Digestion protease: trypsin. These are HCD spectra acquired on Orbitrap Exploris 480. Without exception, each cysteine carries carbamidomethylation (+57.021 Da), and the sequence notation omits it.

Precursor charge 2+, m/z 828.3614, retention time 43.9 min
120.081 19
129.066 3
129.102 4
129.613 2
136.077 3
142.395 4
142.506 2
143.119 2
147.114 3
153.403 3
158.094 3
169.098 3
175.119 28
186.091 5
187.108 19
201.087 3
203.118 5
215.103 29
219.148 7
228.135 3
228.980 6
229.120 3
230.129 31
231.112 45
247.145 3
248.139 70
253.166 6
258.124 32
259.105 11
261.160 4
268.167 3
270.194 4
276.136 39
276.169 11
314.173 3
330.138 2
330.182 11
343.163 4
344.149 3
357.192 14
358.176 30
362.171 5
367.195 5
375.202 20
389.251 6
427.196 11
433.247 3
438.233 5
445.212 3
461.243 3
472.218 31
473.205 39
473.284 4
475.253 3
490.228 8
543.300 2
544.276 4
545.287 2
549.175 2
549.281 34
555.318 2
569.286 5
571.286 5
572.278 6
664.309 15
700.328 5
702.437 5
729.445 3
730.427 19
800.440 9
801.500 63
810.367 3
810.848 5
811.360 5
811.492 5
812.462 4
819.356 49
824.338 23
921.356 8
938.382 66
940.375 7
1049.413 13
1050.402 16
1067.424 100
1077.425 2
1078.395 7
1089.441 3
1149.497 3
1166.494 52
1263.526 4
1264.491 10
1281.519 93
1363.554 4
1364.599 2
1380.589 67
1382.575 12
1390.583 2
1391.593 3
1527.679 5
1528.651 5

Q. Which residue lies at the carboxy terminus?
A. Arginine (R).

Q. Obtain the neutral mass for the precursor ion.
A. The m/z less the proton mass (1.00728), all multiplied by 2, is 1654.708 Da.

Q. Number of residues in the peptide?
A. 13 residues in total.

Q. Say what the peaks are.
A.
  175.119 y1 +R
  276.169 y2 +T
  389.251 y3 +L
  549.281 y4 +C
  664.309 y5 +D
  824.338 y6 +C
  938.382 y7 +N
  1067.424 y8 +E
  1166.494 y9 +V
  1281.519 y10 +D
  1380.589 y11 +V
  276.136 b2 +QF
  375.202 b3 +V
  490.228 b4 +D
  158.094 y1-NH3
  921.356 y7-NH3
  1049.413 y8-H2O
  1050.402 y8-NH3
  1264.491 y10-NH3
  258.124 b2-H2O
  259.105 b2-NH3
  357.192 b3-H2O
  358.176 b3-NH3
  472.218 b4-H2O
  473.205 b4-NH3
  571.286 b5-H2O
  700.328 b6-H2O
  1089.441 b9-H2O
  248.139 a2
  819.356 parent-H2O++
  187.108 int. VD-CO
  215.103 int. VD
  219.148 int. FV-CO
  229.120 int. VE
  247.145 int. FV
  314.173 int. VDV
  343.163 int. VEN
  362.171 int. FVD
  461.243 int. FVDV
  120.081 imm(F)

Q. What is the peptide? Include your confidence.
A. QFVDVENCDCLTR
Posterior probability: 0.99
Alternative assignments: none close